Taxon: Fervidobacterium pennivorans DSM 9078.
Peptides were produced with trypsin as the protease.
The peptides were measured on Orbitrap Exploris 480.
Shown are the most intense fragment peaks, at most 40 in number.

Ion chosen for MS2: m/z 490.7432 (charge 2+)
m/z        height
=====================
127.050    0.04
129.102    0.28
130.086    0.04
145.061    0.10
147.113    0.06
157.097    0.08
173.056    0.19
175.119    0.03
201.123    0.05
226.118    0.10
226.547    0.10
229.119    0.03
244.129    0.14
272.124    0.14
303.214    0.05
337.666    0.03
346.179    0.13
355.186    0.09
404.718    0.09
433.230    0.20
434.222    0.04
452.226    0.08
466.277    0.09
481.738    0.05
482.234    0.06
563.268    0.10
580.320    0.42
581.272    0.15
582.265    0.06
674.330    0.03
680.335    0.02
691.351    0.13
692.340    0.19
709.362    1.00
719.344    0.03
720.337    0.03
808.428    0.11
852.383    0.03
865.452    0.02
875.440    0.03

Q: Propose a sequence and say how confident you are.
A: DGVENYRK, probability 99%

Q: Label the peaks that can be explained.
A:
m/z 129.10: y1-H2O
m/z 130.09: y1-NH3
m/z 145.06: a2
m/z 147.11: y1
m/z 157.10: internal-GV
m/z 173.06: b2
m/z 201.12: internal-VE-CO
m/z 229.12: internal-VE
m/z 244.13: a3
m/z 272.12: b3
m/z 303.21: y2
m/z 346.18: y5-H2O²⁺
m/z 355.19: y5²⁺
m/z 404.72: y6²⁺
m/z 433.23: y7²⁺
m/z 466.28: y3
m/z 481.74: parent-H2O²⁺
m/z 482.23: parent-NH3²⁺
m/z 580.32: y4
m/z 691.35: y5-H2O
m/z 692.34: y5-NH3
m/z 709.36: y5
m/z 808.43: y6
m/z 865.45: y7

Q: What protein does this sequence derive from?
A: NADH:ubiquinone oxidoreductase, NADH-binding (51 kD) subunit (Ferpe_0861, H9UBT2), residues 372 to 379.

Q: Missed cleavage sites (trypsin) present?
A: Cleavage was missed after R7, for a total of 1.

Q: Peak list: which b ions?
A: b2 and b3.